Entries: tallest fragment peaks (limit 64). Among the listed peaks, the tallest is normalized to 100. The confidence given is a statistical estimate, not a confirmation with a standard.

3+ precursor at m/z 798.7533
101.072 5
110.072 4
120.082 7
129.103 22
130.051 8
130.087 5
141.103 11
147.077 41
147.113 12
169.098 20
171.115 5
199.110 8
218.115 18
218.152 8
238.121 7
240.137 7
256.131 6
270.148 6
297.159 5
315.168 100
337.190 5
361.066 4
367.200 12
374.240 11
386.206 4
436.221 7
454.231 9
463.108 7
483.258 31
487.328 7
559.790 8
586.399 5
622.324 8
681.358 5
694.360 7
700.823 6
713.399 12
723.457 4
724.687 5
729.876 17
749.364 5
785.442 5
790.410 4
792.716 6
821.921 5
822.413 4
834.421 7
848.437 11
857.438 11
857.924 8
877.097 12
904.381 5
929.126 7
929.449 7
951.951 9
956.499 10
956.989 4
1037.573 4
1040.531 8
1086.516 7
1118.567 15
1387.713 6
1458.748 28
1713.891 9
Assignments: 315.168 = y3+; 147.077 = y1+; 483.258 = y5+; 1458.748 = b14+; 169.098 = int(AP); 218.115 = y2+; 729.876 = b14++; 1118.567 = b10+; 367.200 = int(APTP); 141.103 = int(AP-CO); 848.437 = b17-H2O++; 857.438 = b17++; 956.499 = b19++; 1713.891 = b17+; 454.231 = int(PSAPT); 130.051 = y1-NH3+; 1040.531 = b21++; 199.110 = int(PT); 559.790 = b10++; 120.082 = imm. F; 694.360 = b13++; 238.121 = int(APS-H2O); 240.137 = int(AAP); 256.131 = int(APS); 1387.713 = b13+; 270.148 = int(PTA); 171.115 = int(PT-CO); 297.159 = y3-H2O+; 821.921 = b16++; 681.358 = y7+; 337.190 = int(PAPA); 101.072 = imm. Q; 785.442 = b7+; 110.072 = imm. H; 386.206 = y4+; 822.413 = y9-NH3+
Assignment: ATIKYAHGFEPTAAPSAPTPAPAQ, probability 0.90
PTMs: none
Calculated monoisotopic mass: 2393.2016 Da
Mass error: +15.2 ppm
Share of listed intensity explained: 69%
Observed mass: 2393.238 Da

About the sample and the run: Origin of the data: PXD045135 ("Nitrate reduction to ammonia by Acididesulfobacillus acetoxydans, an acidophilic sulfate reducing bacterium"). In terms of species, the sample is from Acididesulfobacillus acetoxydans. Peptides were generated by digestion with trypsin. Acquisition details: instrument Orbitrap Exploris 480, fragmentation HCD.